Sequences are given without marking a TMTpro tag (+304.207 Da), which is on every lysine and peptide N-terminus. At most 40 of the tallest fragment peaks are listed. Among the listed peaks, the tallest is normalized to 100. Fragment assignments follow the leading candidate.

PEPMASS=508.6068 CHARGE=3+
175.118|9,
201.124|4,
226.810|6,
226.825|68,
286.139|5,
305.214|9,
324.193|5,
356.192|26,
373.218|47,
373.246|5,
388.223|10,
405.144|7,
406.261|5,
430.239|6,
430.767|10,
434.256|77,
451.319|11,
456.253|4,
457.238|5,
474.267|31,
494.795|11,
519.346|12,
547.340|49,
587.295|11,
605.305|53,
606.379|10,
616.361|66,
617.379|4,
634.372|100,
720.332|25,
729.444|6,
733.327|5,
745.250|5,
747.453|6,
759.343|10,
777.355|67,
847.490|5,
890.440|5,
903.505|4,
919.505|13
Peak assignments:
175.118 y1
373.218 y3
474.267 y4
605.305 y5
720.332 y6
777.355 y7
890.440 y8
434.256 b1
547.340 b2
634.372 b3
747.453 b4
919.505 b6
356.192 y3-NH3
456.253 y4-H2O
457.238 y4-NH3
587.295 y5-H2O
759.343 y7-H2O
616.361 b3-H2O
729.444 b4-H2O
406.261 a1
519.346 a2
606.379 a3
201.124 internal IS
286.139 internal IGD
405.144 internal GDMT
305.214 whole tag
Rank 1: EISIGDMTPTR, near certain
Mods: only the fixed ones
Theoretical neutral mass: 1522.7986 Da
Precursor error: -0.0 ppm
Bond coverage: 9 of 10
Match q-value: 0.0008
Protein's organism: Bdellovibrio bacteriovorus
Neutral mass: 1522.799 Da
Order not shown by the fragments: P9-T10

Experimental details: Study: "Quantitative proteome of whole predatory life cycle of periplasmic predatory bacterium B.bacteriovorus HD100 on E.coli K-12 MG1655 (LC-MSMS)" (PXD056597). Sample organism: Bdellovibrio bacteriovorus HD100. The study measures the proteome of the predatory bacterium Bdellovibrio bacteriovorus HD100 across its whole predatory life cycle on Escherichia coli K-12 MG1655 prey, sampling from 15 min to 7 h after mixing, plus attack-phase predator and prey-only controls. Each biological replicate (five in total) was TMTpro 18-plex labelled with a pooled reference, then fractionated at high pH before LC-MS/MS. The sample: strain: HD100 and K-12 MG1655; material: cell pellet; genotype: wild type; medium: Ca/HEPES buffer. Enzyme: trypsin. Instrument for these spectra: Orbitrap Fusion Lumos.